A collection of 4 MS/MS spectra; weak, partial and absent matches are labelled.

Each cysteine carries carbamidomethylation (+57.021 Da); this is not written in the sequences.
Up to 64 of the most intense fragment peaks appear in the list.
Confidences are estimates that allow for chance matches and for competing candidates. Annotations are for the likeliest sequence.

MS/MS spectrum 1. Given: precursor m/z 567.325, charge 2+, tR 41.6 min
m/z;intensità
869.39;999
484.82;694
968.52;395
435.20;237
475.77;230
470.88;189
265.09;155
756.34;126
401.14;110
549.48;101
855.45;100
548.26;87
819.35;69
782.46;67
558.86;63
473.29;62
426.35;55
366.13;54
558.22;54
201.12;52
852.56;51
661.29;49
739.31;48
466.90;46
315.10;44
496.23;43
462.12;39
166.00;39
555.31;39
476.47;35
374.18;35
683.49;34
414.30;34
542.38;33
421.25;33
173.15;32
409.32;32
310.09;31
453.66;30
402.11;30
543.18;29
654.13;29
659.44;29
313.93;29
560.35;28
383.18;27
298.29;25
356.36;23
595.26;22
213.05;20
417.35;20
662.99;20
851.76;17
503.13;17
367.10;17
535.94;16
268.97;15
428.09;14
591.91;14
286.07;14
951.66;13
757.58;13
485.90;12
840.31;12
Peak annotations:
166.00  y1
265.09  y2
315.10  b2
435.20  b8++
473.29  b4
475.77  b9-H2O++
484.82  b9++
558.22  prec-H2O++
560.35  b5
661.29  y6
739.31  b7-NH3
756.34  b7
819.35  y8
869.39  b8
968.52  b9
Peptide: WKGTSPVIVF
Match probability: 0.99
Alternative assignments: -
Formula: C56H84N12O13; Cleavages seen: 6 of 9; Measured neutral mass: 1132.635 Da

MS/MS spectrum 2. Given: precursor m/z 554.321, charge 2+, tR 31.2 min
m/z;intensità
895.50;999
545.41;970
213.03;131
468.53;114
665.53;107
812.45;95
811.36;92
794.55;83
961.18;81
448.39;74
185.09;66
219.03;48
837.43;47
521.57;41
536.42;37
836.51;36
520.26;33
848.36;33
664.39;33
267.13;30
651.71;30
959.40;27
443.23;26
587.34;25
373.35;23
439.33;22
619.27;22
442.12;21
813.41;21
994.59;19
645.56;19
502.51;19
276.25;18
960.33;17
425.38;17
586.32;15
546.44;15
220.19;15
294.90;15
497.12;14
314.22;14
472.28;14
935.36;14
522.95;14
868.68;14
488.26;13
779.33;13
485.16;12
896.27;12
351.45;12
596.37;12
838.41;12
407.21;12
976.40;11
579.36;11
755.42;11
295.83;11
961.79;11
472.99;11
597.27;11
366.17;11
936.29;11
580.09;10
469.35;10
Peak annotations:
185.09  a2
213.03  b2
373.35  y3
439.33  y7-H2O++
443.23  b4
448.39  y7++
545.41  prec-H2O++
665.53  y5
794.55  y6
848.36  b7
895.50  y7
Peptide: LVTEYELIK
Match probability: 0.99
Alternative assignments: -
Formula: C52H86N10O16; Cleavages seen: 5 of 8; Measured neutral mass: 1106.627 Da

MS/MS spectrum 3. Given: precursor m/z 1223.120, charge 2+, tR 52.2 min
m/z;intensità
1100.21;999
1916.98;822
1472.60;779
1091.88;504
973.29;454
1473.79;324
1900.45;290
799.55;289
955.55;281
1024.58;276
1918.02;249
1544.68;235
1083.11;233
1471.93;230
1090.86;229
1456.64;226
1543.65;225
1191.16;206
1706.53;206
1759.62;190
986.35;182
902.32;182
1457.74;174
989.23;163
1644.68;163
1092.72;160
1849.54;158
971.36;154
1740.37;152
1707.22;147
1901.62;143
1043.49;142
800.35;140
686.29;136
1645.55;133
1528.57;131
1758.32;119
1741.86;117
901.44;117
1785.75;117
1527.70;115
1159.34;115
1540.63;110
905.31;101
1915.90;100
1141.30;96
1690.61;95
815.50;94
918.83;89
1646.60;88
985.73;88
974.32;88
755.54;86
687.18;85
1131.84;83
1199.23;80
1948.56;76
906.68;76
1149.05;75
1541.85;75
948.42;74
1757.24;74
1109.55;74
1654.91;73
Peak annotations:
902.32  b9
905.31  y8
955.55  b10-H2O
973.29  b10
974.32  b10 iso1
986.35  y9-H2O
1024.58  y18++
1091.88  b21++
1109.55  y20++
1199.23  b12
1472.60  y13
1473.79  y13 iso1
1540.63  b15
1543.65  y14
1544.68  y14 iso1
1706.53  y15
1916.98  y17
1918.02  y17 iso1
Peptide: GAVGIMPIYAPEELVHATGYLPM[Oxidation]
Match probability: 0.60
Alternative assignments: GAVGIM[Oxidation]PIYAPEELVHATGYLPM, probability 0.20; GAVGIMPIYAPEELVH[Oxidation]ATGYLPM, probability 0.15
The site of the modification is ambiguous.
Measured neutral mass: 2444.225 Da

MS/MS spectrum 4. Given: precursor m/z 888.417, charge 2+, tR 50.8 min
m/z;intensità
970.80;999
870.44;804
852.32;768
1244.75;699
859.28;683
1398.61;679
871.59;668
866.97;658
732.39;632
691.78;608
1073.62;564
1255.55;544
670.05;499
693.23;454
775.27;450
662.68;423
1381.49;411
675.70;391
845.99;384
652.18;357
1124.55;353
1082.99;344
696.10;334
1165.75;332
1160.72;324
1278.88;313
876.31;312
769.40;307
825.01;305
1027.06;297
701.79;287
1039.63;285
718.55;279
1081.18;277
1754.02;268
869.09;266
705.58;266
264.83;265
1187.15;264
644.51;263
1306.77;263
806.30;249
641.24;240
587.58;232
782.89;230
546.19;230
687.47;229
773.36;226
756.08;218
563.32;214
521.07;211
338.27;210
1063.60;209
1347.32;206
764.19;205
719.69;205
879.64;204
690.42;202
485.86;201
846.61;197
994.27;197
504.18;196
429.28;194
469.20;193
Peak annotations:
264.83  y2 or b2
504.18  y4-NH3
521.07  y4
546.19  b5
652.18  y5
693.23  b6
764.19  b7
852.32  y7
879.64  prec-H2O++
1124.55  b10
1255.55  b11
1398.61  y12
Peptide: TYLPAFACSIMQQVM[Oxidation]
Match probability: 0.99
Alternative assignments: -
Formula: C78H122N18O23S3; Cleavages seen: 7 of 14; Measured neutral mass: 1774.819 Da

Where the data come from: The study covers Acetobacterium wieringae and Anaerotignum neopropionicum DSM 3847. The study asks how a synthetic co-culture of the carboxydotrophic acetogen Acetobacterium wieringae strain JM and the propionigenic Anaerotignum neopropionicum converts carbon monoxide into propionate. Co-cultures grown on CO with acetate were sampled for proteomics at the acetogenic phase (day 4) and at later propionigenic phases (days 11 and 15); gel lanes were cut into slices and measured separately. Proteolytic enzyme: trypsin. Instrument = LTQ Orbitrap; fragmentation = CID. Fragments were measured at unit resolution, so match them within 0.5 m/z.